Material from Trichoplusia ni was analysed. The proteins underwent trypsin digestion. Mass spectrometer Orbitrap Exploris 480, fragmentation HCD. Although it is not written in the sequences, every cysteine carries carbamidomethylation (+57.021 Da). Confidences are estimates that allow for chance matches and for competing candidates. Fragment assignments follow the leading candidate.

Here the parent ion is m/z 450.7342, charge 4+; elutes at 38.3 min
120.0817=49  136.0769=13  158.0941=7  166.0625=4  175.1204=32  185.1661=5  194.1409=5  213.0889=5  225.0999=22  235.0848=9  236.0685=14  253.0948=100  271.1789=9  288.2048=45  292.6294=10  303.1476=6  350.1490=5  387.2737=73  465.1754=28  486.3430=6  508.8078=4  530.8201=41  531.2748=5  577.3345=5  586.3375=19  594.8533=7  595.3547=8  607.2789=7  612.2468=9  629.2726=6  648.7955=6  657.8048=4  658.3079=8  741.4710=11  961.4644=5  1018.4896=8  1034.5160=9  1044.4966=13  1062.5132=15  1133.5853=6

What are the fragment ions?
175.1204 = y1+ +R, 288.2048 = y2+ +I, 387.2737 = y3+ +V, 194.1409 = y3++, 486.3430 = y4+ +V, 741.4710 = y7+ +PGT, 530.8201 = y9++ +YR, 594.8533 = y10++ +Q, 253.0948 = b2+ +DH, 350.1490 = b3+ +P, 465.1754 = b4+ +D, 612.2468 = b5+ +F, 607.2789 = b10++, 657.8048 = b11++ +T, 158.0941 = y1-NH3+, 271.1789 = y2-NH3+, 586.3375 = y10-NH3++, 235.0848 = b2-H2O+, 648.7955 = b11-H2O++, 225.0999 = a2+, 213.0889 = internal PD, 120.0817 = Imm-F, 136.0769 = Imm-Y, 595.3547 = y10++ 13C

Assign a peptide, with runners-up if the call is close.
DHPDFQYRPGTVVIR (confidence 99%)